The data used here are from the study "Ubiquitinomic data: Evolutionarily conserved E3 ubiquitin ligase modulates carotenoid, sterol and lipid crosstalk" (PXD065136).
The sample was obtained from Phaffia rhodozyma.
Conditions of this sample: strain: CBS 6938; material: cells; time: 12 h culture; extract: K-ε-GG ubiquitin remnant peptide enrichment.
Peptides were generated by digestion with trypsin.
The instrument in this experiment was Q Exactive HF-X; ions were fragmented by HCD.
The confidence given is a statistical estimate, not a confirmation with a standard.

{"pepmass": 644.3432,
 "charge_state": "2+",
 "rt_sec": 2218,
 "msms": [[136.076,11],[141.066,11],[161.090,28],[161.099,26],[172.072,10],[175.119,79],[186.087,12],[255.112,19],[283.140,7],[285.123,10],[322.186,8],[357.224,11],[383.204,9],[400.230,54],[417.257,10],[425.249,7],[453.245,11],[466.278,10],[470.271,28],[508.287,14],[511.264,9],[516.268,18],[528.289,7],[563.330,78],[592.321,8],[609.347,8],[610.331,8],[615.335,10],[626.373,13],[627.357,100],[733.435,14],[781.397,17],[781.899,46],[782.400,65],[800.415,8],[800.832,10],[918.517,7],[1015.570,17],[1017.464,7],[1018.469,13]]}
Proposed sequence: GNTPGQGLPPPPR - 0.99
Modified residues: none; Molecular formula: C56H90N18O17; Precursor error: -1.0 ppm; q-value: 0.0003; Protein: Protein transport protein SEC31 (A0A0F7SQD3); Neutral mass: 1286.672 Da
Identified fragments: y1 175.119, y4 466.278, y5 563.330, y7 733.435, y9 918.517, y10 1015.570, y10(2+) 508.287, b2 172.072, b3-H2O 255.112, int. PGQ 283.140, int. PGQGL 453.245